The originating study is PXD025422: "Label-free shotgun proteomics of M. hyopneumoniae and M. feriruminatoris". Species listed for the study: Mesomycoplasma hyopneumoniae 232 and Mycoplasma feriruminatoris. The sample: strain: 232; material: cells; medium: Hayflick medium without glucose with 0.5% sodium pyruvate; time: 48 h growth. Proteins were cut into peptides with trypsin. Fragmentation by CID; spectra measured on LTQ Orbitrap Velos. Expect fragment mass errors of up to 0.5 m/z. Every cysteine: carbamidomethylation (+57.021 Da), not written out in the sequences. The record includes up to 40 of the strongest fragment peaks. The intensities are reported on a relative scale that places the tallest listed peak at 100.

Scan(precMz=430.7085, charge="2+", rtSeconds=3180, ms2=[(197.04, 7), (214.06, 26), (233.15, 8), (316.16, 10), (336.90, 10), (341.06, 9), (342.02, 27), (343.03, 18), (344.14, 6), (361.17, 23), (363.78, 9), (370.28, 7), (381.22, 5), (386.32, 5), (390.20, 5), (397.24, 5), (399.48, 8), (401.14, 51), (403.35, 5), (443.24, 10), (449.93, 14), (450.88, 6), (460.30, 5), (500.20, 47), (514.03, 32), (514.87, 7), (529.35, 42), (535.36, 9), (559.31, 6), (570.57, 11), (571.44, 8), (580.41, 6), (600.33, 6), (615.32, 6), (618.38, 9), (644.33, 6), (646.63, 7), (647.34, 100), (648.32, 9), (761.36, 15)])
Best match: VNFVNMH (98%)
Calculated mass: 859.4011 Da
Error: +1.6 ppm
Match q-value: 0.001
Taxon: Mesomycoplasma hyopneumoniae
Measured neutral mass: 859.402 Da
Cleavage: one end was not made by the enzyme
Residues the ladder does not order: N5-H7
Fragment annotation:
647.34,y5
401.14,y3
500.20,y4
214.06,b2
361.17,b3
761.36,y6
443.24,b4-NH3
648.32,y5 iso1
197.04,b2-NH3
381.22,y6++
460.30,b4